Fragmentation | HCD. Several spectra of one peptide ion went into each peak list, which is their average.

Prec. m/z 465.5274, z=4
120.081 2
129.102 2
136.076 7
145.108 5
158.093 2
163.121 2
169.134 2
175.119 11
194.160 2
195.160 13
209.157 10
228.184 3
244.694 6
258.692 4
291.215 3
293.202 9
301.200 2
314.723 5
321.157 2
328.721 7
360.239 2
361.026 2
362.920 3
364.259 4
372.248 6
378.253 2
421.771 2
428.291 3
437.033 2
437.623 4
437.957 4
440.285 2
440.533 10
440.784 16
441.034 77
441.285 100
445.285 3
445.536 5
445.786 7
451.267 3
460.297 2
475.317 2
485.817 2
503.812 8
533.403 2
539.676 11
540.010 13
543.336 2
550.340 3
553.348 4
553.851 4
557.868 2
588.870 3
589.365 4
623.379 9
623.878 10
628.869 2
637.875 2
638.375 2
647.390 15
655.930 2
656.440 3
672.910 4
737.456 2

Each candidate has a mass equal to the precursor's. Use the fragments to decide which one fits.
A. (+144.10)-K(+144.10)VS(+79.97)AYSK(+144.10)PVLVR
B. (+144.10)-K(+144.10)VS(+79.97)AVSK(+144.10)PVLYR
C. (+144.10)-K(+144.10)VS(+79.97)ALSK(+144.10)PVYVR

B
Count the b and y ions that match: 6 for A, 10 for B and 5 for C.

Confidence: 0.99
Labelled peaks:
175.119,y1
451.267,y3
550.340,y4
647.390,y5
460.297,y6^2
503.812,y7^2
553.348,y8^2
588.870,y9^2
209.157,b1^2
258.692,b2^2
158.093,y1-NH3
321.157,y2-NH3
623.379,y10-H3PO4^2
672.910,y11-H3PO4^2
293.202,b3-H3PO4^2
656.440,b4-H3PO4
328.721,b4-H3PO4^2
378.253,b5-H3PO4^2
421.771,b6-H3PO4^2
557.868,b7-H3PO4^2
655.930,b9-H3PO4^2
441.034,p-H3PO4^4
360.239,int(SK(+144.10))
136.076,Imm-Y
145.108,whole tag
441.285,p-H3PO4^4 isotope
553.851,y8^2 isotope
589.365,y9^2 isotope
623.878,y10-H3PO4^2 isotope